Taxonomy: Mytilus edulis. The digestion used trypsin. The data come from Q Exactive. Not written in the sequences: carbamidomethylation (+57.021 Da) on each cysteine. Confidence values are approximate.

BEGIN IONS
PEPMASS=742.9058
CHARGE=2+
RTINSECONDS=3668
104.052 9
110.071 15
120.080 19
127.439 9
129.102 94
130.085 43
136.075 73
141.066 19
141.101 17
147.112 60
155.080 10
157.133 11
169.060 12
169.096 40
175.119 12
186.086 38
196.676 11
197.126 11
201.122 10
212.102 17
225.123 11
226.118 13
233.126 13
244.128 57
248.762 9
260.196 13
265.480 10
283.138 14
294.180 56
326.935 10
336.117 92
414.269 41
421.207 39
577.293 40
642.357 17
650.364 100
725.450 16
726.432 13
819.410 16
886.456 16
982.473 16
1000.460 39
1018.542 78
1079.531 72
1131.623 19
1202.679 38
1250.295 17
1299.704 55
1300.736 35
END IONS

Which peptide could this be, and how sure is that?
ANPALGYRPMPGLK (firm)

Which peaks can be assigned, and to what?
104.052 [imm(M)]; 129.102 [y1-H2O]; 130.085 [y1-NH3]; 136.075 [imm(Y)]; 141.101 [internal PA-CO]; 147.112 [y1]; 155.080 [internal PG]; 169.060 [b2-NH3]; 169.096 [internal PA]; 186.086 [b2]; 212.102 [internal NP]; 260.196 [y2]; 283.138 [b3]; 414.269 [y4]; 642.357 [y6]; 650.364 [y12++]; 1018.542 [y9]; 1131.623 [y10]; 1202.679 [y11]; 1299.704 [y12]

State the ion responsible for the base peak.
That's y12++ at m/z 650.364, in other words the last 12 residues (PALGYRPMPGLK), charge 2+.